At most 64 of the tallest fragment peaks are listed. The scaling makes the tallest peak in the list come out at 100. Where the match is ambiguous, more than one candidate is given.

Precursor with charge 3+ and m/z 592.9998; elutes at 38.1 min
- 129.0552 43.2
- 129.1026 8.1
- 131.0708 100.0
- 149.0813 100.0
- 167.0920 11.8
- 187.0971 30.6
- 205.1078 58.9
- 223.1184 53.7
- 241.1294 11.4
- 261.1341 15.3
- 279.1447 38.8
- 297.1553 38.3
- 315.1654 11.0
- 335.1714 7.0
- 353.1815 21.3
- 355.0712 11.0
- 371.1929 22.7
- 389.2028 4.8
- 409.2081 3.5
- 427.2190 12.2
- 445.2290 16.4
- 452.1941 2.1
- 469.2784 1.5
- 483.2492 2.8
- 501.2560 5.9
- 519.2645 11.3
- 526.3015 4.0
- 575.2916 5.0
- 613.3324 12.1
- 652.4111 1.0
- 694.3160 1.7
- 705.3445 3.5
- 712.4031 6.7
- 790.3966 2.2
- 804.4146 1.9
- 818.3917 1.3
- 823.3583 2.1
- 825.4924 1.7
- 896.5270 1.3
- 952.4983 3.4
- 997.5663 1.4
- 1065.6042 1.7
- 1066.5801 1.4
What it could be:
* VKTPQPETAIVSGPQPK [0.90]
Molecular formula: C79H133N21O25
Monoisotopic mass: 1775.9781 Da
Error: -0.3 ppm
Explained intensity: 6%
Cleavages seen: 7 of 16
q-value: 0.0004
Protein's organism: Plasmodium falciparum
Measured neutral mass: 1775.978 Da
Residues the ladder does not order: V1-E7, P14-K17
Fragment matches: y4 469.2784; y5 526.3015; y6 613.3324; y7 712.4031; y8 825.4924; y9 896.5270; y10 997.5663; b9 952.4983; b10 1065.6042; y1-H2O 129.1026

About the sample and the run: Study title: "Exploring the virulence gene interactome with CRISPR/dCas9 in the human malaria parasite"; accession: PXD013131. The sample under study is from Plasmodium falciparum 3D7. The study identifies proteins associated with var virulence gene regulatory elements in Plasmodium falciparum by targeting a tagged, catalytically inactive Cas9 to var promoters or introns, cross-linking, and immunoprecipitating chromatin for label-free proteomics. A non-targeted dCas9 strain served as background control, with replicate immunoprecipitations per strain. Digestion protease: trypsin. Note that the data were acquired on Q Exactive HF-X with HCD fragmentation.